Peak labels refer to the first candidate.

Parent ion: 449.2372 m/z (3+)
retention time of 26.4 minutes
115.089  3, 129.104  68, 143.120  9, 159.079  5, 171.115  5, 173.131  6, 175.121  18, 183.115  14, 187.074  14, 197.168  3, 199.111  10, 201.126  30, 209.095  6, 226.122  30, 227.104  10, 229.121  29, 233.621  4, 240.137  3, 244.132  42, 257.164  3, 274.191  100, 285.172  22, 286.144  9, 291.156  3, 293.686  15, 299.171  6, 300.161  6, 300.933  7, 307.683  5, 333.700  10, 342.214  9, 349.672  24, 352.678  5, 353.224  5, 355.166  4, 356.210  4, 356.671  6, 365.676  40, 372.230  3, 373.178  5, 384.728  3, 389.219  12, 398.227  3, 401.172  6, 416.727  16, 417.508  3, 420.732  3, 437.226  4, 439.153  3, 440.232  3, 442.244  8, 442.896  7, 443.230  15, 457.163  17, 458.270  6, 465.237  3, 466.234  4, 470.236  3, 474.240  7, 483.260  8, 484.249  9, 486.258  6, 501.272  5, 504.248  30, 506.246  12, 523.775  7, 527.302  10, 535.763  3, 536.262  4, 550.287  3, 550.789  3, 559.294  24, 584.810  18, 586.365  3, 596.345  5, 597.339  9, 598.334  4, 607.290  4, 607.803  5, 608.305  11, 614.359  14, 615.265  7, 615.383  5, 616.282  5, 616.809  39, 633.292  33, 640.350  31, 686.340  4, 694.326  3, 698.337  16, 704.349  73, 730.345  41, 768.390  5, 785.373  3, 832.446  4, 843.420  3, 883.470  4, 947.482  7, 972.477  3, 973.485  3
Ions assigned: y1 +R at 175.121, y4 +PM[+15.9949]S at 506.246, y5 +T at 607.290, y6 +P at 704.349, y6^2 at 352.678, y7 +K at 832.446, y7^2 at 416.727, y8 +D at 947.482, y8^2 at 474.240, y9^2 +V at 523.775, y10^2 +A at 559.294, y11^2 +D at 616.809, b2 +ID at 229.121, b3 +A at 300.161, b8^2 at 420.732, y4-64 at 442.244, y6-64 at 640.350, y6-18 at 686.340, y7-64^2 at 384.728, y8-64 at 883.470, y8-18^2 at 465.237, y10-18^2 at 550.287, y11-64^2 at 584.810, y11-18^2 at 607.803, a2 at 201.126, p-18^3 at 443.230, DAV internal at 286.144, DAVD internal at 401.172, y10-18^2 13C at 550.789
Top candidate: IDAVDKPTPM[+15.9949]SR, high, 99%
PTMs: oxidation on M10
Elemental formula: C56H96N16O20S
Error: +14.1 ppm
Bond coverage: 9 of 11
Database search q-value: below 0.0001
Precursor neutral mass: 1344.690 Da

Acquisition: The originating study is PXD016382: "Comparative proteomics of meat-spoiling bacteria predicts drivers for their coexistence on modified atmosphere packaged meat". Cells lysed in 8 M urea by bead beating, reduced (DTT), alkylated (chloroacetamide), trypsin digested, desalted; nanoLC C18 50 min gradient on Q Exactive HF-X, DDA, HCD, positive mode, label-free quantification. Sample conditions: material: bacterial cells; medium: meat simulation medium; time: exponential growth phase. For digestion, trypsin was used. Fragmentation was carried out by HCD, with Q Exactive HF-X as the instrument.